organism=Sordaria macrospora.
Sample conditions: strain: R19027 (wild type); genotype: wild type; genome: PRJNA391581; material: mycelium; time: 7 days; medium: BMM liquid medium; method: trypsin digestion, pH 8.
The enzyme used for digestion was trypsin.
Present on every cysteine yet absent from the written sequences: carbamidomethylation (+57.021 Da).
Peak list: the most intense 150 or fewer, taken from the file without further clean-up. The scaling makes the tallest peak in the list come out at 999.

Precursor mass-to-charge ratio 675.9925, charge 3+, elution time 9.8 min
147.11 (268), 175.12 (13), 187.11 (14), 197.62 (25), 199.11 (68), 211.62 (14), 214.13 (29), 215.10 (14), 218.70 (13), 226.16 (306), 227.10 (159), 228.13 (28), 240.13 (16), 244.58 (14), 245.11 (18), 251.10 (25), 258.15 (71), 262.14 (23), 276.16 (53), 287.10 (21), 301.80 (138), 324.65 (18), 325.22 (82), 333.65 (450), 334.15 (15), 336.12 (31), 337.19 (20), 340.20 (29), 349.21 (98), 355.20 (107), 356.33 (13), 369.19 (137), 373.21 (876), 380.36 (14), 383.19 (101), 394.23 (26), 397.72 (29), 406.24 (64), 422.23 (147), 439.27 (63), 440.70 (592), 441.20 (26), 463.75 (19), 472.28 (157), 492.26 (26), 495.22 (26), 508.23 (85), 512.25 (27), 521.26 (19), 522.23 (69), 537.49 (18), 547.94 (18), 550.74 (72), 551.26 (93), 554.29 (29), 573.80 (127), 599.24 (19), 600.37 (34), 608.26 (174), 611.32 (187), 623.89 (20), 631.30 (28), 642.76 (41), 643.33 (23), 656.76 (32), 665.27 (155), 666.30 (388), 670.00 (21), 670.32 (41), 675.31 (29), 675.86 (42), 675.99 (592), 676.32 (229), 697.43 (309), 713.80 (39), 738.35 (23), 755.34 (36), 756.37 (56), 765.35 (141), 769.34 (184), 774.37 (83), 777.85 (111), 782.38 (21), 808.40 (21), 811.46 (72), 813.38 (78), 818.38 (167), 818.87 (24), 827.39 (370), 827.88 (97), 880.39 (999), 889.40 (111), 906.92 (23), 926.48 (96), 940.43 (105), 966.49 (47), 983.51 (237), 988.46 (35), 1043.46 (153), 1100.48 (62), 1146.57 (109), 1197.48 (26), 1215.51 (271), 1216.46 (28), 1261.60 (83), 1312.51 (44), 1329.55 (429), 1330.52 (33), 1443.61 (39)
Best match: GRAHEDVDYGDNPKVPEK
Estimated confidence: 99%
Lower-ranked matches: nothing close
Molecular formula: C86H132N26O31 | Theoretical neutral mass: 2024.9552 Da | Error: +0.2 ppm | Matched intensity: 86% | Cleavages seen: 15 of 17 | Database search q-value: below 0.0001 | Protein match: Piwi domain-containing protein (SMACR_08605, A0A8S8ZP79) | Location: 863-880 | Measured neutral mass: 2024.956 Da | Order taken from the database: G1-R2, A3-H4
Assignments:
ion	m/z
y1	147.11
y3++	187.11
int(PE-CO)	199.11
b4++	211.62
b2	214.13
int(DV)	215.10
int(PK)	226.16
int(PE)	227.10
y4-NH3++	228.13
y2-H2O	258.15
y2	276.16
int(GDN)	287.10
b6-H2O++	324.65
int(PKV)	325.22
b6++	333.65
b6++ 13C	334.15
int(DYG)	336.12
int(NPK)	340.20
y6++	349.21
y3-H2O	355.20
y3	373.21
b7++	383.19
a4	394.23
y7-NH3++	397.72
y7++	406.24
b4	422.23
int(NPKV)	439.27
b8++	440.70
b8++ 13C	441.20
y8++	463.75
y4	472.28
y9++	492.26
b9++	522.23
b10++	550.74
b5	551.26
y10++	573.80
b11-H2O++	599.24
y5	600.37
b11++	608.26
y11++	631.30
b12-NH3++	656.76
b12++	665.27
b6	666.30
precursor-H2O+++	670.00
precursor-NH3+++	670.32
precursor+++	675.99
precursor+++ 13C	676.32
y6	697.43
b13++	713.80
y13++	738.35
b7	765.35
b14-NH3++	769.34
b14++	777.85
y7	811.46
b15-H2O++	818.38
b15-NH3++	818.87
b15++	827.39
b8	880.39
y16++	906.92
y8	926.48
b17++	940.43
y9-NH3	966.49
y9	983.51
b9	1043.46
b10	1100.48
y10	1146.57
b11-H2O	1197.48
b11	1215.51
y11	1261.60
b12-NH3	1312.51
b12	1329.55